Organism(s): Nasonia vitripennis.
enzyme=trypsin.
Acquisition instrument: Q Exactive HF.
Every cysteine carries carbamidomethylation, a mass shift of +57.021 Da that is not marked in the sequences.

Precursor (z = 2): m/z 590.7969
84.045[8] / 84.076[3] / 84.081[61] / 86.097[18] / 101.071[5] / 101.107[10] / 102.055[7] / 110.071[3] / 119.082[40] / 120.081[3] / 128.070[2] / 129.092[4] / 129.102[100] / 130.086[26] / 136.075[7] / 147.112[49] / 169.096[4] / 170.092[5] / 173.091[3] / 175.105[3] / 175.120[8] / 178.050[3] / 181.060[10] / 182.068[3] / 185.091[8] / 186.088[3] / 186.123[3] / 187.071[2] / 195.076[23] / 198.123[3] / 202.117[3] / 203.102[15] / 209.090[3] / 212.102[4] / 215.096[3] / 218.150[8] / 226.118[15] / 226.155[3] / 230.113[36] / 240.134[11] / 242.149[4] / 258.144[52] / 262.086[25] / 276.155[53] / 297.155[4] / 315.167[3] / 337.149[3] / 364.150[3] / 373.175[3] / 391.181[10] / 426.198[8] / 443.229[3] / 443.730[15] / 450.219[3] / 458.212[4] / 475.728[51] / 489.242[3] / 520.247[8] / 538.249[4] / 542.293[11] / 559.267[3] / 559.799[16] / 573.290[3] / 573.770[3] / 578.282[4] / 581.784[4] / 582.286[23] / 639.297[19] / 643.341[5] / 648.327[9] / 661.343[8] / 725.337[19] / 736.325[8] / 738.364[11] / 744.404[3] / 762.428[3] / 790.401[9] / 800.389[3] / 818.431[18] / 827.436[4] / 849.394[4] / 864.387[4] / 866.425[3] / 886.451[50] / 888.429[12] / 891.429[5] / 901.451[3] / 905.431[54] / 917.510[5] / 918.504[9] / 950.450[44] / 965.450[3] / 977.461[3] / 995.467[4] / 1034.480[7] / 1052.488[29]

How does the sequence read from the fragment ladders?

The precursor m/z of 590.7969 at charge 2+ translates to a neutral mass of 1179.579 Da.

y series, read from the C-terminus, beginning at water plus a proton (19.018):
y1 147.112: +128.094 = K
y2 276.155: +129.043 = E
y3 391.181: +115.026 = D
y4 538.249: +147.068 = F
y5 639.297: +101.048 = T
y6 738.364: +99.067 = V
y7 866.425: +128.061 = Q
y8 995.467: +129.042 = E
y9 1052.488: +57.021 = G
MH+ - last y ion: 128.10 = K

b ions in order from the N-terminus, measured from a proton (1.007):
b2 186.123: +185.116 = a gap that may be G + K (this step gives no order)
b3 315.167: +129.044 = E
b4 443.229: +128.062 = Q
b5 542.293: +99.064 = V
b6 643.341: +101.048 = T
b7 790.401: +147.060 = F
b8 905.431: +115.030 = D
b9 1034.480: +129.049 = E
Last b ion to MH+ minus water: 128.10 = K

The matched peptide reads KGEQVTFDEK and has a calculated mass of 1179.577 Da.

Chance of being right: 99%
What each peak is:
  84.045 imm E-H2O
  84.081 imm K-NH3
  101.071 imm Q
  101.107 a1
  102.055 imm E
  120.081 imm F
  129.102 y1-H2O
  130.086 y1-NH3
  147.112 y1
  169.096 b2-NH3
  186.123 b2
  258.144 y2-H2O
  276.155 y2
  297.155 b3-H2O
  315.167 b3
  364.150 int. TFD
  373.175 y3-H2O
  391.181 y3
  426.198 b4-NH3
  443.229 b4
  538.249 y4
  542.293 b5
  581.784 p-H2O 2+
  582.286 p-NH3 2+
  639.297 y5
  643.341 b6
  738.364 y6
  790.401 b7
  849.394 y7-NH3
  866.425 y7
  905.431 b8
  977.461 y8-H2O
  995.467 y8
  1034.480 b9
  1052.488 y9